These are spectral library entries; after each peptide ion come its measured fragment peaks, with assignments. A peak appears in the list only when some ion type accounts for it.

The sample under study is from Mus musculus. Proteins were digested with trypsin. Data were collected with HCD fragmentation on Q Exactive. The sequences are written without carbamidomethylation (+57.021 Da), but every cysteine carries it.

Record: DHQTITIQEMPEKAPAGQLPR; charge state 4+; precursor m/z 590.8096
peak(227.103, 13) (internal PE)
peak(240.135, 13) (internal APA)
peak(253.094, 21) (b2)
peak(258.108, 13) (internal QE)
peak(258.146, 12) (internal EK)
peak(272.172, 9) (y2)
peak(355.198, 18) (internal PEK)
peak(369.716, 12) (y7^2+)
peak(381.153, 15) (b3)
peak(388.557, 9) (y11^3+)
peak(426.235, 24) (internal PEKA)
peak(464.189, 11) (b4-18)
peak(482.200, 18) (b4)
peak(570.337, 18) (y5)
peak(577.272, 13) (b5-18)
peak(582.331, 50) (y11^2+)
peak(595.283, 15) (b5)
peak(641.375, 15) (y6)
peak(647.851, 17) (y12^2+)
peak(678.321, 47) (b6-18)
peak(696.333, 27) (b6)
peak(712.371, 12) (y13^2+)
peak(738.427, 100) (y7)
peak(767.889, 13) (y14-17^2+)
peak(791.403, 14) (b7-18)
peak(809.466, 40) (y8)
peak(1163.654, 16) (y11)
Conf.: confident, 99%